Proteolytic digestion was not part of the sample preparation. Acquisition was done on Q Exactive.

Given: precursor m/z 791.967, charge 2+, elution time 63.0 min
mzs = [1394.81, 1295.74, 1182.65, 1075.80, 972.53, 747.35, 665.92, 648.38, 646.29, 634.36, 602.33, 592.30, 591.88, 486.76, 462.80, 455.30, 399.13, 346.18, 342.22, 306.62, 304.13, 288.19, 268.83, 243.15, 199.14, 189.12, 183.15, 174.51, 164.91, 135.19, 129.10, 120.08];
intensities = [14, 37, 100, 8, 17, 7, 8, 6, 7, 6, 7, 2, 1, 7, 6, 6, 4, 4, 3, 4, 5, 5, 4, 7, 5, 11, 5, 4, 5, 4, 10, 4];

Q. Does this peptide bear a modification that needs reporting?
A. Modified: yes (oxidation on M5).

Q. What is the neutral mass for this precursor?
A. Evaluating 2 × (m/z − 1.00728) gives 1581.919 Da.

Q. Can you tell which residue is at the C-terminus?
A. A, alanine.

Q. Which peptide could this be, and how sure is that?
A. NKVLM[+15.9949]LQEPLLVVA
ID confidence: near certain

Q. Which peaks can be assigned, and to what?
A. y2 (189.12); internal VV (199.14); b2 (243.15); y3 (288.19); b3 (342.22); b4 (455.30); b8^2+ (486.76); b5 (602.33); b11^2+ (648.38); b8 (972.53); b10 (1182.65); b11 (1295.74); b12 (1394.81)